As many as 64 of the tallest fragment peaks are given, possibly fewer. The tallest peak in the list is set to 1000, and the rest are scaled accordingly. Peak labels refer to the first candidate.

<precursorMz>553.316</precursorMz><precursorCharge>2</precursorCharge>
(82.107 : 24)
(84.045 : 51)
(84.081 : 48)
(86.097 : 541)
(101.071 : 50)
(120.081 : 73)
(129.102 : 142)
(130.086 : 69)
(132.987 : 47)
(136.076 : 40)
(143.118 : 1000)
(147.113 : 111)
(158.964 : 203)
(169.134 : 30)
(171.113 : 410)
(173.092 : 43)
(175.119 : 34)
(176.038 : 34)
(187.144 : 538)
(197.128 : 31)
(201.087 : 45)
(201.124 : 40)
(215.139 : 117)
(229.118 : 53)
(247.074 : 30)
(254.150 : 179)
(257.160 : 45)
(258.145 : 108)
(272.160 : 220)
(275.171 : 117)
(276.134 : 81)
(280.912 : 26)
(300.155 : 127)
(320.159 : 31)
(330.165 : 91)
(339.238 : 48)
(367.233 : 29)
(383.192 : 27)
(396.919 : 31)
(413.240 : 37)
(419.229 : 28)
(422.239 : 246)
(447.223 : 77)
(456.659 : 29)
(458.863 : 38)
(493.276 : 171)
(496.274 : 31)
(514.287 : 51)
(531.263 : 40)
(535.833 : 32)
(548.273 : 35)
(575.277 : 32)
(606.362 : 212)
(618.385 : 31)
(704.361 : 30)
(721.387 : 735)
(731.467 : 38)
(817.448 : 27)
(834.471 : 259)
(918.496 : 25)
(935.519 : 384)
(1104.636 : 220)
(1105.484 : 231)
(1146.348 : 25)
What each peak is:
y1 +K	147.11
y2 +Q	275.17
y3 +F	422.24
y4 +A	493.28
y5 +L	606.36
y6 +D	721.39
y7 +I	834.47
y8 +T	935.52
b2 +GI	171.11
b3 +T	272.16
y1-H2O	129.10
y1-NH3	130.09
y2-H2O	257.16
y2-NH3	258.15
y6-NH3	704.36
y7-NH3	817.45
y8-NH3	918.50
b3-H2O	254.15
b4-H2O	367.23
a2	143.12
int IT-CO	187.14
int IT-H2O	197.13
int ID-CO	201.12
int IT	215.14
int ID	229.12
int FQ	276.13
int DLA	300.16
int TID	330.17
int IDLA	413.24
int DLAF	447.22
Imm-Q-NH3	84.05
Imm-K-NH3	84.08
Imm-L/I	86.10
Imm-Q	101.07
Imm-F	120.08
Call: GITIDLAFQK
How sure: very high
Not ruled out: -
PTMs: none
Bonds covered: 8 of 9
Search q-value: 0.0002
Taxon: Nitrososphaera viennensis
Order taken from the database: G1-I2

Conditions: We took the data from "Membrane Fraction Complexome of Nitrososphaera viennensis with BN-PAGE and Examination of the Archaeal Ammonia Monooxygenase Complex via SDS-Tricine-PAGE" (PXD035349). The analysed material came from Nitrososphaera viennensis EN76. Membrane fractions were isolated by ultracentrifugation, solubilised with DDM and separated by 3-12% BN-PAGE or 15% SDS-Tricine-PAGE. Gel bands were reduced, alkylated and digested with trypsin, chymotrypsin or GluC, then desalted on C18 StageTips. Analysis by nanoLC-MS/MS on a Q Exactive HF-X with HCD. Sample conditions: strain: EN76; material: membrane fraction; medium: freshwater medium with ammonium chloride and pyruvate; setting: continuous bioreactor culture; extract: n-dodecyl-beta-D-maltoside solubilised membrane proteins, gel bands. The proteins underwent trypsin digestion. Fragment m/z values are singly charged equivalents where a charge could be assigned, and as recorded otherwise.